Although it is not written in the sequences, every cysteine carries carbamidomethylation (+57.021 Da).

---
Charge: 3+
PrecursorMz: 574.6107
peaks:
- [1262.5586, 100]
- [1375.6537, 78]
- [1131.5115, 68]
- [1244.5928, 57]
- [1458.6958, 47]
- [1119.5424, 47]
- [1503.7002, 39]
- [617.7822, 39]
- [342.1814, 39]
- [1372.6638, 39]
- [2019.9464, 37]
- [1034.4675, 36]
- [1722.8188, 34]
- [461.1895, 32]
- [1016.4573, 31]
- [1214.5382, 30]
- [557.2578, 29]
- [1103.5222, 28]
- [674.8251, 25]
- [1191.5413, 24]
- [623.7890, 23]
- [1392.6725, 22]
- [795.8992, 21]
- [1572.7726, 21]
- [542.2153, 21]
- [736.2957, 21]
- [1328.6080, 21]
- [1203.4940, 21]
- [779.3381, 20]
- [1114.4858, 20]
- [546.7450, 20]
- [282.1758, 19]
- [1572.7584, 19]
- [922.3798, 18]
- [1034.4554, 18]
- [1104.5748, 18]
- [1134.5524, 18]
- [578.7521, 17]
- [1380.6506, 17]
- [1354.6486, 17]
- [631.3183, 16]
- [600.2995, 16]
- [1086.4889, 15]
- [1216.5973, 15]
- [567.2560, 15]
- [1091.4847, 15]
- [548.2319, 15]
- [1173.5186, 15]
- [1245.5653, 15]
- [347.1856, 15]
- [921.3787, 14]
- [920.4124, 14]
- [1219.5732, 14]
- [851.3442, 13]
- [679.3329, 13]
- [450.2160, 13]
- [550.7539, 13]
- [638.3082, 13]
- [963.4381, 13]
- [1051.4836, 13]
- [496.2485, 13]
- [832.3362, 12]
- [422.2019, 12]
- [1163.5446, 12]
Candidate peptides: unassigned

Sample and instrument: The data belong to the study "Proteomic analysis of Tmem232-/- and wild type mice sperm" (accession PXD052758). Taxon: Mus musculus. Sample conditions: material: sperm from caudal epididymis; time: 8 weeks old; multiplexed genotypes: Tmem232 knockout and wild type. The proteins underwent trypsin digestion. Instrument = timsTOF Pro. Multiply charged fragments may be listed at their singly charged m/z, since the data were charge-deconvoluted.